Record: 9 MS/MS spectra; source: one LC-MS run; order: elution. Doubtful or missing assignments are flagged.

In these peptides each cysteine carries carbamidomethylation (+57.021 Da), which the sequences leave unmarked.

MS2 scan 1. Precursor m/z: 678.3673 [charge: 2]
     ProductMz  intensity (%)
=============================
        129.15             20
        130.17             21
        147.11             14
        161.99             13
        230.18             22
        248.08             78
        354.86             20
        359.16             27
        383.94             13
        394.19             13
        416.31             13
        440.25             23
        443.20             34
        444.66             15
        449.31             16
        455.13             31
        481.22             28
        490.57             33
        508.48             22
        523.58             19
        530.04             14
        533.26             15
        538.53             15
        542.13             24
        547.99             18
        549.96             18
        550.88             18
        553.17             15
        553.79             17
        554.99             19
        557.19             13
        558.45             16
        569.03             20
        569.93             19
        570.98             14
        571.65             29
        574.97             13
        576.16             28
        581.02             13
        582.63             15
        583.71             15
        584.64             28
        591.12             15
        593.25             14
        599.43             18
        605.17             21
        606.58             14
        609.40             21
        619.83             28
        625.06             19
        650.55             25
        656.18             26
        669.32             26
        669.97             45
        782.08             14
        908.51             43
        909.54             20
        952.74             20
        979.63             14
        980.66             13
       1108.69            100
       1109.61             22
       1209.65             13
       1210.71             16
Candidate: TNARPSPALAETK
Probability correct: 0.98
Other contenders: none found
Interpreted peaks: y1+ 147.11, y2+ 248.08, b4+ 443.20, b9+ 908.51, b9++ 455.13, b10+ 979.63, b10++ 490.57, b11+ 1108.69, b12+ 1209.65, y1-H2O+ 129.15, y1-NH3+ 130.17, y2-H2O+ 230.18, y3-H2O+ 359.16, b6-H2O+ 609.40, parent-H2O++ 669.32, b9+ isotope 909.54, b11+ isotope 1109.61

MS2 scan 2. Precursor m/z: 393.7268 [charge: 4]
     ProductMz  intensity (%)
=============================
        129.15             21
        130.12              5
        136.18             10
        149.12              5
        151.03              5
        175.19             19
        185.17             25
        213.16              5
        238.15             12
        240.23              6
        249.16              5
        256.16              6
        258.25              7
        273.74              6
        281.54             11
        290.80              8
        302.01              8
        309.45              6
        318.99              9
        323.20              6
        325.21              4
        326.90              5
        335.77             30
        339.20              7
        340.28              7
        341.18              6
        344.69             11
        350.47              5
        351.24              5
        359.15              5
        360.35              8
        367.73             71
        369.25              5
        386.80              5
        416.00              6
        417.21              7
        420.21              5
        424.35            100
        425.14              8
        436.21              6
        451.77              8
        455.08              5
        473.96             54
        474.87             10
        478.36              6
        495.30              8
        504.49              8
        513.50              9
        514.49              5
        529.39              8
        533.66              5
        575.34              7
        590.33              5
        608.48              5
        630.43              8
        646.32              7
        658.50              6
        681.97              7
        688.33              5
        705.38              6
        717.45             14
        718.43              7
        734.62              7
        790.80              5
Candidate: EKPGTIVISTSQRR
Probability correct: 0.99
Other contenders: none found
Interpreted peaks: y1+ 175.19, y6++ 367.73, y7++ 424.35, y8++ 473.96, b2+ 258.25, y4-NH3+ 529.39, y5-NH3+ 630.43, y6-NH3+ 717.45, b5-H2O+ 495.30, b5+ or b10++ 513.50, y6-NH3+ isotope 718.43

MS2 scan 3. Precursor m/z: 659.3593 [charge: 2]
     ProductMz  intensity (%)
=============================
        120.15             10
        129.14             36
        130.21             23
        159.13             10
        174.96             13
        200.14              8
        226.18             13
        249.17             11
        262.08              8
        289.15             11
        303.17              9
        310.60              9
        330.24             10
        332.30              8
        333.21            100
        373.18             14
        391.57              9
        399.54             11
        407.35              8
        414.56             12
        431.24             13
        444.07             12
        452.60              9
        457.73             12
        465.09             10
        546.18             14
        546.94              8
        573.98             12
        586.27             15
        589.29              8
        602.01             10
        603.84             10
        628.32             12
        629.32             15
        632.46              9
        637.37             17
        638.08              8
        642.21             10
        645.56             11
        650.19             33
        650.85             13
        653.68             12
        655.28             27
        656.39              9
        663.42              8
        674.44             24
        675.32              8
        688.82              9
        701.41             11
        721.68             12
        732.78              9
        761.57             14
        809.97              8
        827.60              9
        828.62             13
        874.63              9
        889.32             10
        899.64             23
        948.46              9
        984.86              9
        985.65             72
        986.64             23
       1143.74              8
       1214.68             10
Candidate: GRTEIVTLDTGR
Probability correct: 0.40
Other contenders: none found
Interpreted peaks: y1+ 174.96, y3+ 333.21, y7+ 761.57, y8+ 874.63, b4+ 444.07, b9+ 985.65, b11+ 1143.74, y4-NH3+ 431.24, b6-H2O+ 638.08, parent-H2O++ 650.19, b9+ isotope 986.64

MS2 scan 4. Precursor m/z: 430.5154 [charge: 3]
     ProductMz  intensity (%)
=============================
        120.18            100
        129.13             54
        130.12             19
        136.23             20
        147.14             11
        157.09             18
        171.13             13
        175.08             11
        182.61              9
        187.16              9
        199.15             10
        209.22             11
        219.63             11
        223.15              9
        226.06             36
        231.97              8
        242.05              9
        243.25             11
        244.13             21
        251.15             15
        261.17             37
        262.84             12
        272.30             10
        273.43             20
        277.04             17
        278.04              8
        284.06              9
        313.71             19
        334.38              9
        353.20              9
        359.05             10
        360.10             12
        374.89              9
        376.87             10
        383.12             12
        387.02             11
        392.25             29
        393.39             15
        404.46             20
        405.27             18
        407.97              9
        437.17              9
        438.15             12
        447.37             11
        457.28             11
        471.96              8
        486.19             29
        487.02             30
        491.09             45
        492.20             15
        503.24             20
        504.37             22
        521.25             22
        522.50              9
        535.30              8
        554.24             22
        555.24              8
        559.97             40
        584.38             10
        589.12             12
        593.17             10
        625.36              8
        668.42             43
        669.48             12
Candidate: DKCSMFEMNK
Probability correct: 0.99
Other contenders: none found
Interpreted peaks: y1+ 147.14, y2+ 261.17, y3+ 392.25, y4+ 521.25, y5+ 668.42, b2+ 244.13, b4+ 491.09, y1-H2O+ 129.13, y4-H2O+ 503.24, b2-H2O+ 226.06, imm F 120.18, b4+ isotope 492.20, y5+ isotope 669.48

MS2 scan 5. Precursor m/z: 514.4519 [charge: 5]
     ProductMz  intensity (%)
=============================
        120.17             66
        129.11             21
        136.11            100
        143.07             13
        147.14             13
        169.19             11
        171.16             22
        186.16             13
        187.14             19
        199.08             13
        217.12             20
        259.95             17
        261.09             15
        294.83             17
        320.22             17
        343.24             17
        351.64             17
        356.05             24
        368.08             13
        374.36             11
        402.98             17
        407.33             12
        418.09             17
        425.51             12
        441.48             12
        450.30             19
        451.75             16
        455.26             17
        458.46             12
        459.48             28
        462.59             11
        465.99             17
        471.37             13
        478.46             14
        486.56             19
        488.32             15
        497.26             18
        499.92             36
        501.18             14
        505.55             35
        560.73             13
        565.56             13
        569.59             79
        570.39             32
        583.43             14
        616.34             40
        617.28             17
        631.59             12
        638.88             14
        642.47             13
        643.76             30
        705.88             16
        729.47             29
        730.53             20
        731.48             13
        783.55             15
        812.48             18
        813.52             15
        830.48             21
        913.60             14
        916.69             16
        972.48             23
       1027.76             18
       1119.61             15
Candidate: GTREGDLADGFYMQPTVFKGHNK
Probability correct: 0.99
Other contenders: none found
Interpreted peaks: y1+ 147.14, y4+ 455.26, y5+ 583.43, y6+ 730.53, y8++ 465.99, y9+ 1027.76, b6+ 616.34, b7+ 729.47, b9++ 458.46, b10+ 972.48, b11+ 1119.61, y8-NH3+ 913.60, imm F 120.17, imm Y 136.11, b6+ isotope 617.28

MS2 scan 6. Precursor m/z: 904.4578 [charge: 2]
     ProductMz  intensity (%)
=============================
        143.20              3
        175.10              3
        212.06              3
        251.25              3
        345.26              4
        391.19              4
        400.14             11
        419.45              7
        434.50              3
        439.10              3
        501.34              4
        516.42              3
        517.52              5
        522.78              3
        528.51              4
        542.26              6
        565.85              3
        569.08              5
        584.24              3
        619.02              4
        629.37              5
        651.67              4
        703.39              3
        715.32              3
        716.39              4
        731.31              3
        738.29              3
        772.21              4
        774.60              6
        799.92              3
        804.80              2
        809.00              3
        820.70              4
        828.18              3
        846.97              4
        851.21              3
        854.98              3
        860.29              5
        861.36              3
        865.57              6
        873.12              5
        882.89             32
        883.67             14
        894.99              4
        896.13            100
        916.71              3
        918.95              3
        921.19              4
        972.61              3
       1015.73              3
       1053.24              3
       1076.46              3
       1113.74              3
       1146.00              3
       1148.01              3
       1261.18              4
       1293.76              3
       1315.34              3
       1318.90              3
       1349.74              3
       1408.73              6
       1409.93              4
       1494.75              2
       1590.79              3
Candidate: no reliable match

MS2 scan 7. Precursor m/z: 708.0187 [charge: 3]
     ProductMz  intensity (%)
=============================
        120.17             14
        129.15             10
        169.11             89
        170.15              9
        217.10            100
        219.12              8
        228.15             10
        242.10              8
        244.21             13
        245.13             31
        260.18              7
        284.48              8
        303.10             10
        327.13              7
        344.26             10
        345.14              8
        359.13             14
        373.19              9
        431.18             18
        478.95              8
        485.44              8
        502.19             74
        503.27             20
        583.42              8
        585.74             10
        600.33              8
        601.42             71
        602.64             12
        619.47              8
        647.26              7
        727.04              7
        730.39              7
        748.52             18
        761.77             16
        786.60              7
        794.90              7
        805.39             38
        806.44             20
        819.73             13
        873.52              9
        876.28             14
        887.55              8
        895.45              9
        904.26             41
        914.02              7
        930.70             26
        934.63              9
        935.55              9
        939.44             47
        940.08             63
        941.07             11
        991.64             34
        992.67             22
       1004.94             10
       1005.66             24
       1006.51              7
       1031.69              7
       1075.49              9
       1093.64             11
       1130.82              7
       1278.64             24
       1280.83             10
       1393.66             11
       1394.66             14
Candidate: IMAGIDKDWTGEGFVAQGAR
Probability correct: 0.99
Other contenders: none found
Interpreted peaks: y3+ 303.10, y4+ 431.18, y5+ 502.19, y6+ 601.42, y7+ 748.52, y8+ 805.39, y9+ 934.63, y10+ 991.64, y12+ 1278.64, y13+ 1393.66, y17++ 904.26, y19++ 1004.94, b2+ 245.13, b4+ 373.19, y7-H2O+ 730.39, y11-NH3+ 1075.49, b11-H2O++ 585.74, a2+ 217.10, y2-H2O+ or b2-NH3+ 228.15, y14++ or b14++ 761.77, y18++ or b18++ 939.44, imm F 120.17, y5+ isotope 503.27, y8+ isotope 806.44, y10+ isotope 992.67

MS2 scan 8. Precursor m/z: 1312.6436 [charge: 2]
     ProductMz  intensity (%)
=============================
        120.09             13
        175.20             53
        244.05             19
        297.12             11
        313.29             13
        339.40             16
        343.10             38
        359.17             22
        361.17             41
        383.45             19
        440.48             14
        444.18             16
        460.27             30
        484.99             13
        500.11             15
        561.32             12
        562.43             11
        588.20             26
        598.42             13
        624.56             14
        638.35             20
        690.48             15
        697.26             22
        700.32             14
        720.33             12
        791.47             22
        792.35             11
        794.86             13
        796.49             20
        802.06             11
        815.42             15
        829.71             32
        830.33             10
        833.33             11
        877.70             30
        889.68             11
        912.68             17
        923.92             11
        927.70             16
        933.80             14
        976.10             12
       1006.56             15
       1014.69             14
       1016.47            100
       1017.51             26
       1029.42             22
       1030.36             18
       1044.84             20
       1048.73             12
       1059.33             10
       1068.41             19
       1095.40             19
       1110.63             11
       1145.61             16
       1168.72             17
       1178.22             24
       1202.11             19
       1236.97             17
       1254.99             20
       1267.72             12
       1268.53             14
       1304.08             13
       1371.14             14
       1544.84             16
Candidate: not identified

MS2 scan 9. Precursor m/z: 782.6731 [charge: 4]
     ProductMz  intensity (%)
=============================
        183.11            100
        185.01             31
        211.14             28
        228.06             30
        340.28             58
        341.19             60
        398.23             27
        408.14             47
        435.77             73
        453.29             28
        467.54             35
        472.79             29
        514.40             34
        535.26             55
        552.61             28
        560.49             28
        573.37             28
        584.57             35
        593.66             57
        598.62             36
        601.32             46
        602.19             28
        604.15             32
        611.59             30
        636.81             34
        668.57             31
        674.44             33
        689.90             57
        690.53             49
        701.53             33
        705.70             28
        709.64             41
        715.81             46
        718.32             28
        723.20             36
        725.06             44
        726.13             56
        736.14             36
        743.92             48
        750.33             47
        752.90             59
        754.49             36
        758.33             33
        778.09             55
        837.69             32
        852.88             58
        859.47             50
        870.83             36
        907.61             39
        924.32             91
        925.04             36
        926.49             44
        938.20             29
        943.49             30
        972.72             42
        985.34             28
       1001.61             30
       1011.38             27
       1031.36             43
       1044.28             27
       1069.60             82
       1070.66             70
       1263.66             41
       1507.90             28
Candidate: AVSGPTAPWDKIVGQPLEIVPLEEPAAASGK
Probability correct: 0.90
Other contenders: none found
Interpreted peaks: y7+ 601.32, y9+ 859.47, y10+ 972.72, y11+ 1069.60, b14++ 690.53, b15+ 1507.90, b18++ 924.32, b15++ or y22+++ 754.49, y11+ isotope 1070.66

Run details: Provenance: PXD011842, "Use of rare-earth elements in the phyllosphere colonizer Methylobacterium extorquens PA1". The sample was obtained from Methylorubrum extorquens PA1. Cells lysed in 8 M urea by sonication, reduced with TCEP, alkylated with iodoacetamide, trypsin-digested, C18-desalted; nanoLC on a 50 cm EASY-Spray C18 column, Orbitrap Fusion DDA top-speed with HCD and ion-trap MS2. Sample conditions: strain: PA1; material: bacterial cells. The digest was prepared with trypsin. How were the spectra acquired? On Orbitrap Fusion, using HCD. Expect fragment mass errors of up to 0.5 m/z.